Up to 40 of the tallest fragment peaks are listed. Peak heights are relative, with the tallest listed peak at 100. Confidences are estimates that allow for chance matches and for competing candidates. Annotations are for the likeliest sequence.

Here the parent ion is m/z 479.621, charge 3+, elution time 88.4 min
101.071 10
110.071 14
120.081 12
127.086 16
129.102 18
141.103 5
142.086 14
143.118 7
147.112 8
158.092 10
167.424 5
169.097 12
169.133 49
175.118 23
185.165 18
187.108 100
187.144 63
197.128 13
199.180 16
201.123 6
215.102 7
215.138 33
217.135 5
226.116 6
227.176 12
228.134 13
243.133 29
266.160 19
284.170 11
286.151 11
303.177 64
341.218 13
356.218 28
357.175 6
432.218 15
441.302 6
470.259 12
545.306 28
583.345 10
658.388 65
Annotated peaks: 101.071 [Imm-Q] | 158.092 [y1-NH3] | 175.118 [y1] | 215.138 [a2] | 243.133 [b2] | 286.151 [y2-NH3] | 303.177 [y2] | 341.218 [internal-LIN] | 356.218 [b3] | 432.218 [y3] | 470.259 [internal-ELIN] | 545.306 [y4] | 583.345 [b5] | 658.388 [y5]
Hits:
  IELINPVIIEQR (prob. 99%)
Elemental formula: C65H113N17O19
Calculated mass: 1435.8399 Da
Matched intensity: 43%
Bonds covered: 8 of 11
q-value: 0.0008
Protein match: Peptide deformylase (def, A0A0B6AUI3)
Protein positions: 70-81
Measured neutral mass: 1435.841 Da

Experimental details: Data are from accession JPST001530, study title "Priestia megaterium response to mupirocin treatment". The material is from Priestia megaterium NBRC 15308 = ATCC 14581. Sample details: strain: NBRC 15308 (ATCC 14581). Proteins were cut into peptides with trypsin. Run on Q Exactive.